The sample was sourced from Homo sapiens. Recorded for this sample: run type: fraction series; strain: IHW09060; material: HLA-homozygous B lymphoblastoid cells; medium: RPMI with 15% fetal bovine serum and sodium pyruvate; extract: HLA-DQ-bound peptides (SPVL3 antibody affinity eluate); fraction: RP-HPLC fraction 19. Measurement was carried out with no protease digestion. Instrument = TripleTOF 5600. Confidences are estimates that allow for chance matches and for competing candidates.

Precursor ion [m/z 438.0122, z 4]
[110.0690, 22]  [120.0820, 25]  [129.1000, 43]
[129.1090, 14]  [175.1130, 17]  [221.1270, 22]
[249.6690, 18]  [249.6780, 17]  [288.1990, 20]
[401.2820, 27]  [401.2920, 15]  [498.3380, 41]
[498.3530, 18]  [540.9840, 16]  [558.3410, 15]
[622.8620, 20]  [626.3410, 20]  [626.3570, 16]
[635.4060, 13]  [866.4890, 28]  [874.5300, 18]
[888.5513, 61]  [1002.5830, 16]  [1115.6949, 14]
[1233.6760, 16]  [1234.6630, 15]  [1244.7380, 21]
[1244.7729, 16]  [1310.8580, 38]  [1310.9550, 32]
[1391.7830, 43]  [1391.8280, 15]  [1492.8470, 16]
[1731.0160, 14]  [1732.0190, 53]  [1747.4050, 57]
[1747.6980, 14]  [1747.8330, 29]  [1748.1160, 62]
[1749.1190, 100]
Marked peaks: Imm-H at 110.07, b3+++ at 120.08, b2++ at 129.10, y1 at 175.11, y4++ at 249.68, y2 at 288.20, y3 at 401.29, y4 at 498.34, y13+++ at 540.98, y9++ at 558.34, y10++ at 622.86, b10++ at 626.36, y5 at 635.41, y7 at 888.55, y8 at 1002.58, y9 at 1115.69, b10-H2O at 1233.68, b10-NH3 at 1234.66, y10 at 1244.74, y11 at 1391.78, y12 at 1492.85
Assignment: KKTFEINPRHPLIR
Match probability: 99%
Alternatives: n/a
Mods: none; Mass error: -0.7 ppm; Backbone bonds with an ion: 12 of 13; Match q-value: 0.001; Observed mass: 1748.020 Da